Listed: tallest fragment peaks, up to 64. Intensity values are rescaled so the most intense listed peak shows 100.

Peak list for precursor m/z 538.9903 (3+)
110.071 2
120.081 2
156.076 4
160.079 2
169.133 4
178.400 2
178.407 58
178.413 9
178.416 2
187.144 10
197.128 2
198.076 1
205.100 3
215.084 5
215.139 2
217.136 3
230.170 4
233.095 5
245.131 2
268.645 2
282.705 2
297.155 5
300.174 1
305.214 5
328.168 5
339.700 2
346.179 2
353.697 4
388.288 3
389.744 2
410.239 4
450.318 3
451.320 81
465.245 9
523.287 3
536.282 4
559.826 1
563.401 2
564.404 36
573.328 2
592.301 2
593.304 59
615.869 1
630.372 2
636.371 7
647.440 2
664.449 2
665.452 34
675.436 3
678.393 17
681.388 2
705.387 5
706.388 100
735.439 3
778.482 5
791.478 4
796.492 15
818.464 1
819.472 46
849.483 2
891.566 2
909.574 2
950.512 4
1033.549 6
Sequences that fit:
1) [+304.2071]-C[+57.0215]AGLLMTLK[+304.2071] - very strong, 99%
Modified residues: a TMTpro tag on the N-terminus, carbamidomethylation on C1 and a TMTpro tag on K9; Elemental formula: C59[13C]14H129N13[15N]4O18S2; Monoisotopic mass: 1613.9494 Da; Mass error: -0.2 ppm; Backbone bonds with an ion: 8 of 8; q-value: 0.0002; Protein: Argininosuccinate lyase (ASL, P04424); Location: 307-315; Species: Homo sapiens; Residues whose order the peaks leave open: none
Annotation:
110.071 2 n/a
120.081 2 n/a
156.076 4 n/a
160.079 2 n/a
169.133 4 n/a
178.400 2 n/a
178.407 58 n/a
178.413 9 n/a
178.416 2 n/a
187.144 10 int. TL-CO
197.128 2 int. TL-H2O
198.076 1 n/a
205.100 3 int. MT-CO
215.084 5 int. MT-H2O
215.139 2 int. TL
217.136 3 int. LM-CO
230.170 4 n/a
233.095 5 int. MT
245.131 2 int. LM
268.645 2 n/a
282.705 2 y2(2+)
297.155 5 n/a
300.174 1 n/a
305.214 5 tag ion
328.168 5 int. LMT-H2O
339.700 2 n/a
346.179 2 int. LMT
353.697 4 n/a
388.288 3 n/a
389.744 2 y4-H2O(2+)
410.239 4 n/a
450.318 3 n/a
451.320 81 y1
465.245 9 b1
523.287 3 n/a
536.282 4 b2
559.826 1 n/a
563.401 2 n/a
564.404 36 y2
573.328 2 n/a
592.301 2 n/a
593.304 59 b3
615.869 1 n/a
630.372 2 n/a
636.371 7 n/a
647.440 2 y3-H2O
664.449 2 n/a
665.452 34 y3
675.436 3 n/a
678.393 17 a4
681.388 2 n/a
705.387 5 n/a
706.388 100 b4
735.439 3 n/a
778.482 5 y4-H2O
791.478 4 a5
796.492 15 y4
818.464 1 n/a
819.472 46 b5
849.483 2 n/a
891.566 2 y5-H2O
909.574 2 y5
950.512 4 b6
1033.549 6 b7-H2O

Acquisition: The origin of the sample is Homo sapiens. The sample: strain: HCT116; material: cell lysate; extract: soluble fraction after 48-58 °C heat gradient; multiplexed treatments: water control, O-acetyl-ADP-ribose, ADP-ribose, nicotinamide, NAD, AMP (1 mM each). Digestion of the proteins employed trypsin. MS instrument: Orbitrap Fusion Lumos | fragmentation: HCD.